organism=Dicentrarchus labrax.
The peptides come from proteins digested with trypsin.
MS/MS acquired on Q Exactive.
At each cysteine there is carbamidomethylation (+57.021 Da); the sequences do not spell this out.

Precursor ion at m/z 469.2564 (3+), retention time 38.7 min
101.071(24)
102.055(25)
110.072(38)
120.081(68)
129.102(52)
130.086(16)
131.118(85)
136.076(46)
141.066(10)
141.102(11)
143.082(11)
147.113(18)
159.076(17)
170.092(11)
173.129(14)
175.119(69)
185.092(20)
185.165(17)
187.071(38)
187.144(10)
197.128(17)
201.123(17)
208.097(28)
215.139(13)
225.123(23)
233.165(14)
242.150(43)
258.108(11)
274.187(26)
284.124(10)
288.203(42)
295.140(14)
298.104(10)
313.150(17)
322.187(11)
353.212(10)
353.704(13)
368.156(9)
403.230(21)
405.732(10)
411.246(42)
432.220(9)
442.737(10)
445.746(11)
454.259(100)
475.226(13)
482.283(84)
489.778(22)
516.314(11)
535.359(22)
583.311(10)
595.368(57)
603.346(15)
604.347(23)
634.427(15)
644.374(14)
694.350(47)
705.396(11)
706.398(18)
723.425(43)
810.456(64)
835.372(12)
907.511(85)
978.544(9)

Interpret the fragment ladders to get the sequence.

The 3+ precursor at m/z 469.2564 corresponds to a neutral mass of 1404.747 Da.

The y-ion series, read from the C-terminus, with a start of 19.018 (water plus a proton):
y1 175.119: +156.101 = R
y2 274.187: +99.068 = V
y3 411.246: +137.059 = H
y4 482.283: +71.037 = A
y5 595.368: +113.085 = L/I
y6 723.425: +128.057 = Q
y7 810.456: +87.031 = S
y8 907.511: +97.055 = P
y9 978.544: +71.033 = A
MH+ exceeds the last y ion by 427.21, corresponding to an open gap

So far the sequence reads {427.21}APSQLAHVR, with masses in place of the unread parts. Leu and Ile weigh the same, so both are written L.

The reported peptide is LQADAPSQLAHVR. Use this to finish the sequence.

427.21: LQAD, 427.207 by calculation
Total: 1404.747 Da calculated, 1404.747 Da from the precursor.

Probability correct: 0.99
Peak assignments: 101.07 -> immonium Q, 110.07 -> immonium H, 159.08 -> int. AD-CO, 175.12 -> y1, 185.09 -> int. PS, 187.07 -> int. AD, 225.12 -> b2-NH3, 242.15 -> b2, 258.11 -> int. ADA, 274.19 -> y2, 284.12 -> int. DAP, 295.14 -> int. PSQ-H2O, 313.15 -> int. PSQ, 322.19 -> int. LAH, 353.70 -> y6-NH3²⁺, 405.73 -> y7²⁺, 411.25 -> y3, 445.75 -> y8-NH3²⁺, 454.26 -> y8²⁺, 482.28 -> y4, 489.78 -> y9²⁺, 595.37 -> y5, 706.40 -> y6-NH3, 723.43 -> y6, 810.46 -> y7, 907.51 -> y8, 978.54 -> y9